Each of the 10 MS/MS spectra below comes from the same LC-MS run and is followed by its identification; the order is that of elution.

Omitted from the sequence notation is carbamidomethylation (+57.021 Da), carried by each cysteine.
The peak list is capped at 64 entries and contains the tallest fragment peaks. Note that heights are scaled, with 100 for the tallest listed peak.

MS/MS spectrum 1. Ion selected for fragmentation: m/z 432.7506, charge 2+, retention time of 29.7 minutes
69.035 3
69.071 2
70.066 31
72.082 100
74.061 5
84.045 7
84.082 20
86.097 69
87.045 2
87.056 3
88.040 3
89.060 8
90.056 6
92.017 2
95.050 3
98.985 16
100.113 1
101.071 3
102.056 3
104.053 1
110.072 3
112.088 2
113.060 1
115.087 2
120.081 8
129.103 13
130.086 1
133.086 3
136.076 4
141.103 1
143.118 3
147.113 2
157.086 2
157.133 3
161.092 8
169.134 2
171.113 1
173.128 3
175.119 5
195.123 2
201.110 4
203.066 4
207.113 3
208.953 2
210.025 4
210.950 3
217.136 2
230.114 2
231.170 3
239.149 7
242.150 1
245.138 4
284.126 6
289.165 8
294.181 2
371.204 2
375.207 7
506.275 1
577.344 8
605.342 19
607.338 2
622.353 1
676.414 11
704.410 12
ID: RYVSVVAA
Confidence: 0.90
Calculated monoisotopic mass: 863.4865 Da
Explained intensity: 36%
Residues the ladder does not order: R1-S4
Peak identities:
imm V	72.082
b5	605.342
b6	704.410
a6	676.414
y2	161.092
a5	577.344
y1	90.056
imm Y	136.076
imm R-NH3	112.088
b4	506.275
y3-H2O	242.150

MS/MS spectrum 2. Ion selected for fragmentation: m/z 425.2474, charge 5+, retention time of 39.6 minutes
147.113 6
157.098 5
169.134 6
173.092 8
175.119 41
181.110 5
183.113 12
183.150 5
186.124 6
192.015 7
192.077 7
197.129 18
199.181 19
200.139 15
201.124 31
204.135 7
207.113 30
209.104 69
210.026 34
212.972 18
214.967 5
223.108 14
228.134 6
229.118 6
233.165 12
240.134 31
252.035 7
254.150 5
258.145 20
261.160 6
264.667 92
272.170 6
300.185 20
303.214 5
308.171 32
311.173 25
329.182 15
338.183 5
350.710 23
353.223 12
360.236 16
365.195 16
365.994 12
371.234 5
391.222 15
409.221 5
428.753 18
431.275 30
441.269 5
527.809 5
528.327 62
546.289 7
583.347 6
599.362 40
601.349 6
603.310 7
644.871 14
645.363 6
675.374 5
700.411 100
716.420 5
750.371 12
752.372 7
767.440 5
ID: AHVTKPVVSYIAGVTAPAGKR
Confidence: 0.99
Calculated monoisotopic mass: 2121.2059 Da
Explained intensity: 66%
Residues the ladder does not order: A1-H2, K5-A12, G13-V14
Peak identities:
y7	700.411
y5²⁺	264.667
b2	209.104
y5	528.327
y1	175.119
y6	599.362
b3	308.171
int VT	201.124
int APA	240.134
y4	431.275
y7²⁺	350.710
int GVT	258.145
y6²⁺	300.185
int PV	197.129
y9²⁺	428.753
y3	360.236
int AGVT	329.182
int VT-H2O	183.113
int TA	173.092
int PVVSY	546.289
int PV-CO	169.134
int AGV	228.134
int GK	186.124
int GV	157.098
b4	409.221
a2	181.110
y2	303.214
int HVT	338.183

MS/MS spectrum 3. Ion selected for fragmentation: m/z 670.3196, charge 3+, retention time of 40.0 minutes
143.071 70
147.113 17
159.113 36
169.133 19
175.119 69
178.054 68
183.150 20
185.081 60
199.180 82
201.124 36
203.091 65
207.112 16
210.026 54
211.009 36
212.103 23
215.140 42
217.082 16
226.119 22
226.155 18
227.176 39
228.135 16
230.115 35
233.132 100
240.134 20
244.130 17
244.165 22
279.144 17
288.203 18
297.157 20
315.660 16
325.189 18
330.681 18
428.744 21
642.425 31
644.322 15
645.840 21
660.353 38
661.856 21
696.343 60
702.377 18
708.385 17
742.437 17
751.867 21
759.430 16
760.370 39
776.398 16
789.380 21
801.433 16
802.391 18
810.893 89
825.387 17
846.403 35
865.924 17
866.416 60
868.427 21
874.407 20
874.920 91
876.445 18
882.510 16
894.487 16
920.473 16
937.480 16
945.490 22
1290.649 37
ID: M[Oxidation]IQTQSMLDVADNSGARR
Confidence: 0.90
Calculated monoisotopic mass: 2007.9466 Da
Explained intensity: 31%
Residues the ladder does not order: M1-I2, S6-D9, V10-D12, N13-R17
Peak identities:
a2	233.132
y16²⁺	874.920
y15²⁺	810.893
y1	175.119
y13²⁺	696.343
y16-NH3²⁺	866.416
y14²⁺	760.370
y6	660.353
y9	945.490
b3-CH4SO	325.189
y6²⁺	330.681
y16-H2O²⁺	865.924

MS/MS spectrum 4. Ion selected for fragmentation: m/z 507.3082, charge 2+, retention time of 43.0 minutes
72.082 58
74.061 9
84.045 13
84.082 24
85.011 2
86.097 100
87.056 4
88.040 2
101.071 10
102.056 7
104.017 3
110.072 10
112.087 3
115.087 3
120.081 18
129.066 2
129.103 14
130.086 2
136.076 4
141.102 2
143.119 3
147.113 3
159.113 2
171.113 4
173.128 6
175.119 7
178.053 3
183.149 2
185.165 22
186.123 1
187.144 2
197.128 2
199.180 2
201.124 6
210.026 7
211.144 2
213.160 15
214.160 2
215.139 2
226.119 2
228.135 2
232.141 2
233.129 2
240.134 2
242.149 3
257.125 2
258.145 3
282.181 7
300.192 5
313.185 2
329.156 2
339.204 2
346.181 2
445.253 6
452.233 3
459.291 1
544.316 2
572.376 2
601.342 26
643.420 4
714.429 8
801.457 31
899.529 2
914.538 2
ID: VLSLGVVNGR
Confidence: 0.99
Calculated monoisotopic mass: 1012.6029 Da
Explained intensity: 64%
Residues the ladder does not order: none
Peak identities:
imm L/I	86.097
imm V	72.082
y8	801.457
y6	601.342
a2	185.165
b2	213.160
y7	714.429
b3-H2O	282.181
y1	175.119
int LS	201.124
int LS-CO	173.128
y4	445.253
b3	300.192
imm N	87.056
int LG	171.113
int LG-CO	143.119
int SLG	258.145
imm R-NH3	112.087
int SLG-H2O	240.134
y3	346.181
y5	544.316
int VVN	313.185
y3-NH3	329.156
y2	232.141
y9	914.538

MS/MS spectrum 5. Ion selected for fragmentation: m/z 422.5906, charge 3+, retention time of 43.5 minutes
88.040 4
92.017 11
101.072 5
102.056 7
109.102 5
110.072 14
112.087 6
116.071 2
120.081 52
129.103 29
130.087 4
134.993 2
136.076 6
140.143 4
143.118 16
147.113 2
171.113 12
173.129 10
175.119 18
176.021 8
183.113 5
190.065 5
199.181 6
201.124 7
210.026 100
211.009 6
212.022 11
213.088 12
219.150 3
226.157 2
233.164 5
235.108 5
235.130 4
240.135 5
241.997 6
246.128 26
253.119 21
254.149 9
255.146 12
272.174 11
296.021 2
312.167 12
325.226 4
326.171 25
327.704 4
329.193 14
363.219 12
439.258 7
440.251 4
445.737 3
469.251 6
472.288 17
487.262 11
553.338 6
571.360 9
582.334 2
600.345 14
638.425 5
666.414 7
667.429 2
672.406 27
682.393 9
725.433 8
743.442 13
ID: KVPDILIGTPGR
Confidence: 0.90
Calculated monoisotopic mass: 1264.7503 Da
Explained intensity: 17%
Residues the ladder does not order: K1-P3, G8-T9, P10-G11
Peak identities:
y1	175.119
y6	600.345
y3	329.193
y3-NH3	312.167
y5	487.262
b6	666.414
imm R-NH3	112.087
b5	553.338
y5-H2O	469.251
a6	638.425
imm D	88.040
b4	440.251
b3	325.226
y5-H2O²⁺	235.130
y6-H2O	582.334

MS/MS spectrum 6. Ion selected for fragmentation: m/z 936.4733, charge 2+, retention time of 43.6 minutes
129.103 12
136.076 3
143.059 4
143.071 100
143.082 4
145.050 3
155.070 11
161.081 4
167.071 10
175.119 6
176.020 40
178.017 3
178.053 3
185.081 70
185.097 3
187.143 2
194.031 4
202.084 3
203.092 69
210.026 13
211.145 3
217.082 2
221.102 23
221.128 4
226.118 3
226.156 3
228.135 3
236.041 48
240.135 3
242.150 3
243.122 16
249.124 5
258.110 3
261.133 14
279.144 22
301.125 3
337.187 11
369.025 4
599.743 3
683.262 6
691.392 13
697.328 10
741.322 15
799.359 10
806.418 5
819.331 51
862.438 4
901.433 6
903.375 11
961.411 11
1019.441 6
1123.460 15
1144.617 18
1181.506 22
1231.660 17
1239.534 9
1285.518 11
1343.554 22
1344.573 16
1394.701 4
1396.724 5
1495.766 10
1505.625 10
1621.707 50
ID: TFQTYSPQIDSMAVKR
Confidence: 0.90
Calculated monoisotopic mass: 1870.9247 Da
Explained intensity: 9%
Residues the ladder does not order: T1-F2, P7-I9, S11-K15
Peak identities:
y10	1144.617
y11	1231.660
y6	691.392
y13	1495.766
y1	175.119
b2	249.124
y7	806.418
y12	1394.701
a2	221.128
imm Y	136.076

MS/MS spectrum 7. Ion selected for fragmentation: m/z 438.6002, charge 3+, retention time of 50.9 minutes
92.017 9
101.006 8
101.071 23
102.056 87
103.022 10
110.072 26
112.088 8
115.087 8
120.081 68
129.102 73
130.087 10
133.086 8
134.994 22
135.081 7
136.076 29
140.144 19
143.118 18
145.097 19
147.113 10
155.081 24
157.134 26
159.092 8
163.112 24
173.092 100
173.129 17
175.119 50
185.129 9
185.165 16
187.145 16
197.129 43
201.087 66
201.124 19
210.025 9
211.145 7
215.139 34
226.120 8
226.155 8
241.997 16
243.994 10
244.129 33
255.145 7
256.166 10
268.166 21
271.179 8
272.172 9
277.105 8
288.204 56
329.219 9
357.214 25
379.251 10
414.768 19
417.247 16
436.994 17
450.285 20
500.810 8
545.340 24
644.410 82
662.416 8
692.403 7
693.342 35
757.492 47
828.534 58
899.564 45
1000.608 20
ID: AEITAALVKELR
Confidence: 0.99
Calculated monoisotopic mass: 1312.7715 Da
Explained intensity: 51%
Residues the ladder does not order: A1-E2
Peak identities:
a2	173.092
imm E	102.056
y5	644.410
b2	201.087
y7	828.534
y2	288.204
y1	175.119
y6	757.492
y8	899.564
int TAA	244.129
int VKE	357.214
y4	545.340
y9	1000.608
y8²⁺	450.285
y7²⁺	414.768
y3	417.247
y6²⁺	379.251
int AAL	256.166
int TAA-H2O	226.120
y9²⁺	500.810
y2-NH3	271.179
imm R-NH3	112.088

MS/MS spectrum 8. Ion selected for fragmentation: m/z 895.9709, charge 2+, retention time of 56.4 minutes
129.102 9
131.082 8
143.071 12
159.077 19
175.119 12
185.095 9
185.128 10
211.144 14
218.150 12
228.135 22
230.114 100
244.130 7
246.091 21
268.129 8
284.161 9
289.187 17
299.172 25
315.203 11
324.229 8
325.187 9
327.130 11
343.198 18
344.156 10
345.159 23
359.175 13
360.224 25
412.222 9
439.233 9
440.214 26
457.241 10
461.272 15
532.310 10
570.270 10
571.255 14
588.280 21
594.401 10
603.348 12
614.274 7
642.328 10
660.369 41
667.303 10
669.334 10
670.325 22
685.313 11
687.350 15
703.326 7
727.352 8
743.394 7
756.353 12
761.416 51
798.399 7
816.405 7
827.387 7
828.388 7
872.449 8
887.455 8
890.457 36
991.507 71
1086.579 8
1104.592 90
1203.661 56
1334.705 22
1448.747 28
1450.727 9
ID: SAALNMVITETGAATAAAK
Confidence: 0.99
Calculated monoisotopic mass: 1789.9244 Da
Explained intensity: 81%
Residues the ladder does not order: S1-A2, A18-K19
Peak identities:
b3	230.114
y12	1104.592
y11	991.507
y13	1203.661
y9	761.416
y8	660.369
y10	890.457
y15	1448.747
b5-NH3	440.214
y4	360.224
int ALN	299.172
int NMV	345.159
int LN	228.135
y14	1334.705
b7-NH3	670.325
int NM	246.091
b6	588.280
b2	159.077
b4	343.198
y3	289.187
b7	687.350
y5	461.272
b6-NH3	571.255
int LNM	359.175
y2	218.150
y7	603.348
a4	315.203
y6	532.310
b7-H2O	669.334
b6-H2O	570.270
b5	457.241
int AL	185.128
y1-H2O	129.102
b4-H2O	325.187
b5-H2O	439.233
y12-H2O	1086.579
prec-NH3²⁺	887.455
a2	131.082
y10-H2O	872.449
int AAT	244.130

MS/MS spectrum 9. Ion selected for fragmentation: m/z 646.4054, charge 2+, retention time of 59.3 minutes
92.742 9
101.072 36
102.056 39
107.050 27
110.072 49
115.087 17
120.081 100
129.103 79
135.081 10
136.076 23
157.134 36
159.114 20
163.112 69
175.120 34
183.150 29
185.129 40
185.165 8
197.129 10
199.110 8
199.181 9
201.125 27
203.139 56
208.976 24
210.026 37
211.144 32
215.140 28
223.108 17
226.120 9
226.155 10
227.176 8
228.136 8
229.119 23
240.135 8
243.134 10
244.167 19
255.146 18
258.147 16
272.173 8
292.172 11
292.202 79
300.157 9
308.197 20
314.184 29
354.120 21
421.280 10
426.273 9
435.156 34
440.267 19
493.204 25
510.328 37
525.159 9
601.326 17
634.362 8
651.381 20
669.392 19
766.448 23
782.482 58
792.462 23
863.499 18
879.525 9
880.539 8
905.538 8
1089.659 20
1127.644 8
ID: LALNKELPPLLA
Confidence: 0.99
Calculated monoisotopic mass: 1290.7911 Da
Explained intensity: 25%
Residues the ladder does not order: L1-A2, L3-N4, K5-E6, P9-L10, L11-A12
Peak identities:
b7	782.482
y2	203.139
b2	185.129
imm E	102.056
y5	510.328
a2	157.134
b10	1089.659
int LPP	308.197
b6-H2O	651.381
b6	669.392
b8²⁺	440.267
int LPPL	421.280
b8	879.525
y8	880.539

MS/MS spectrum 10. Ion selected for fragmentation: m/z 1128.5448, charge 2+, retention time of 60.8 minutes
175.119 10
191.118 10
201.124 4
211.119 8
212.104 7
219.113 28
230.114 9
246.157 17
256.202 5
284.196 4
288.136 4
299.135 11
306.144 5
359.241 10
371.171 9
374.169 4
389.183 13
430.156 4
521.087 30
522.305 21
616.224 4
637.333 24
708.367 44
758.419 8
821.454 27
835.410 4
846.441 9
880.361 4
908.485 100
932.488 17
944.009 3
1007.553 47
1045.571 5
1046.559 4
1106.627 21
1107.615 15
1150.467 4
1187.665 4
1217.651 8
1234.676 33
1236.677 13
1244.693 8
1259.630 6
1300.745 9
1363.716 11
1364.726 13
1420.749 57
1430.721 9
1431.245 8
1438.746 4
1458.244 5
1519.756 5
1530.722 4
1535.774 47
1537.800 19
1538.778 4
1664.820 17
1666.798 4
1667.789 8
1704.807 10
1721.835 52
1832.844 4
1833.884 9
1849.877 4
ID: FASTQGDDGEQVVSLAEYLAR
Confidence: 0.90
Calculated monoisotopic mass: 2255.0706 Da
Explained intensity: 22%
Residues the ladder does not order: F1-A2, T4-Q5, D7-E17
Peak identities:
y16	1721.835
b2	219.113
y4	522.305
y15	1664.820
y2	246.157
b4-H2O	389.183
y3	359.241
y16-NH3	1704.807
y1	175.119
a2	191.118
b3	306.144
int DGEQ	430.156
int STQG	374.169
b3-H2O	288.136

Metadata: The proteins were cleaved with trypsin. MS instrument: Q Exactive HF | fragmentation: HCD.